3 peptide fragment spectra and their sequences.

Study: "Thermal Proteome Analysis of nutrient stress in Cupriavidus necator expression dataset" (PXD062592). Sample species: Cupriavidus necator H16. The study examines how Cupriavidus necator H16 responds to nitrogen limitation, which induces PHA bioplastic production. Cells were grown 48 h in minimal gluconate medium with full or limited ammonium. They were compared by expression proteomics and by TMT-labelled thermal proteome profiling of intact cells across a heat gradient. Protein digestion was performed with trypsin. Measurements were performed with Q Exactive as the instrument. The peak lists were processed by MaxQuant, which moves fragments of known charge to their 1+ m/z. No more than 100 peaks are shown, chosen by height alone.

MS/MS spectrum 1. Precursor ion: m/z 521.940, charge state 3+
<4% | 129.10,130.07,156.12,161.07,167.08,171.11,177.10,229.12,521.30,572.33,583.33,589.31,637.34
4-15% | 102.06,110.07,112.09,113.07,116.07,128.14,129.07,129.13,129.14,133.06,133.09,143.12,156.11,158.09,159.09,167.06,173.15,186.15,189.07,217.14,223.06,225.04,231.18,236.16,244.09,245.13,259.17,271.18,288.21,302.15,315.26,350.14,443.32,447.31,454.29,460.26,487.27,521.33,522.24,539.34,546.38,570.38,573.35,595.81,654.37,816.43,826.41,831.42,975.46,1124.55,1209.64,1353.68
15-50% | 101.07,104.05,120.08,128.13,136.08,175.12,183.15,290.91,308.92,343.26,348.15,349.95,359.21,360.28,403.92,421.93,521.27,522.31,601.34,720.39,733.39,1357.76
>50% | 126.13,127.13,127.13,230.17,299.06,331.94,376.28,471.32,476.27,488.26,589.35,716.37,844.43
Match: [+229.1629]-EEIDQMIGMLR (99%)
Chemical formula: C63[13C]4H115N16[15N]O21S2
Measured neutral mass: 1562.798 Da
Ions assigned: 101.07 Q immonium; 102.06 E immonium; 104.05 M immonium; 112.09 R-NH3 immonium; 126.13 reporter ion; 127.13 reporter ion; 127.13 reporter ion; 128.13 reporter ion; 128.14 reporter ion; 129.13 reporter ion; 129.14 reporter ion; 158.09 y1-NH3; 175.12 y1; 230.17 intact tag; 231.18 intact tag 13C; 271.18 y2-NH3; 288.21 y2; 302.15 internal-MIG; 359.21 b1; 460.26 a2; 476.27 y4; 488.26 b2; 572.33 y5-NH3; 573.35 a3; 583.33 b3-H2O; 589.35 y5; 601.34 b3; 716.37 b4; 720.39 y6; 816.43 a5; 831.42 y7-NH3; 844.43 b5; 975.46 b6

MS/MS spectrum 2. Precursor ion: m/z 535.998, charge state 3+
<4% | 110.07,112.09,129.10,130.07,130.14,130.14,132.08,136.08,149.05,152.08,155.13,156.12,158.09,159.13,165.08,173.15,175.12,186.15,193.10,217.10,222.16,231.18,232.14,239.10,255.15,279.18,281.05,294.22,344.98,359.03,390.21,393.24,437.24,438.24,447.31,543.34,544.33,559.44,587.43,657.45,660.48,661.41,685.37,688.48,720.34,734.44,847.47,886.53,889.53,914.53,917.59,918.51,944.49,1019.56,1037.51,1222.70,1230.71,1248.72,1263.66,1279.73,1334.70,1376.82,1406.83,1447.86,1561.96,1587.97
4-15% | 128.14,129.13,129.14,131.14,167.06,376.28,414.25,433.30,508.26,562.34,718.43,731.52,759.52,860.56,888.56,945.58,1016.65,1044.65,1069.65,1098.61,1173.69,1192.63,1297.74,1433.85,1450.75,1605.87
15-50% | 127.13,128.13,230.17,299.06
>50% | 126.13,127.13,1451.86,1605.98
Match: [+229.1629]-K[+229.1629]TAEGVEGK[+229.1629] (99%)
Chemical formula: C62[13C]12H127N14[15N]3O21
Measured neutral mass: 1604.972 Da
Ions assigned: 126.13 reporter ion; 127.13 reporter ion; 127.13 reporter ion; 128.13 reporter ion; 128.14 reporter ion; 129.13 reporter ion; 129.14 reporter ion; 130.14 reporter ion; 130.14 reporter ion; 131.14 reporter ion; 230.17 intact tag; 231.18 intact tag 13C; 294.22 b1^2; 376.28 y1; 433.30 y2; 544.33 y3-H2O; 559.44 a1; 562.34 y3; 587.43 b1; 660.48 a2; 661.41 y4; 688.48 b2; 718.43 y5; 731.52 a3; 759.52 b3; 847.47 y6; 860.56 a4; 888.56 b4; 917.59 a5; 918.51 y7; 945.58 b5; 1016.65 a6; 1019.56 y8; 1044.65 b6; 1173.69 b7; 1230.71 b8; 1605.98 precursor

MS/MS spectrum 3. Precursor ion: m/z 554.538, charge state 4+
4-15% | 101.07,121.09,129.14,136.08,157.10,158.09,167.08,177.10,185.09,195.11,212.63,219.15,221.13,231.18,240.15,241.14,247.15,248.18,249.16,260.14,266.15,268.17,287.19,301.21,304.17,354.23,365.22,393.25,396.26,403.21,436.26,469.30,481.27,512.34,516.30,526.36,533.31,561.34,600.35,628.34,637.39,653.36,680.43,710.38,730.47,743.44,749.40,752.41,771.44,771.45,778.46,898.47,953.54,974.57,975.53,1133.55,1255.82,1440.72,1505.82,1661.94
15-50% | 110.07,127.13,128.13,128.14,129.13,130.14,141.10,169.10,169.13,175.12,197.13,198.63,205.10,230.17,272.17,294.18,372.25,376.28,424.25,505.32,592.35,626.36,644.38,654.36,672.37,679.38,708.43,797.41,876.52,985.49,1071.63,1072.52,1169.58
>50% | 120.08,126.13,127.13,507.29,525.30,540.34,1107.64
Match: [+229.1629]-GHTFVFGAPSSTSGHLMPR (99%)
Chemical formula: C96[13C]4H152N27[15N]O27S
Measured neutral mass: 2214.123 Da
Ions assigned: 110.07 H immonium; 120.08 F immonium; 121.09 F immonium 13C; 126.13 reporter ion; 127.13 reporter ion; 127.13 reporter ion; 128.13 reporter ion; 128.14 reporter ion; 129.13 reporter ion; 129.14 reporter ion; 130.14 reporter ion; 158.09 y1-NH3; 175.12 y1; 212.63 b2^2; 230.17 intact tag; 231.18 intact tag 13C; 272.17 y2; 287.19 b1; 304.17 internal-VFG; 396.26 a2; 403.21 y3; 424.25 b2; 507.29 b3-H2O; 516.30 y4; 525.30 b3; 644.38 a4; 653.36 y5; 654.36 b4-H2O; 672.37 b4; 710.38 y6; 743.44 a5; 771.44 b5; 797.41 y7; 898.47 y8; 975.53 b7; 985.49 y9; 1072.52 y10; 1169.58 y11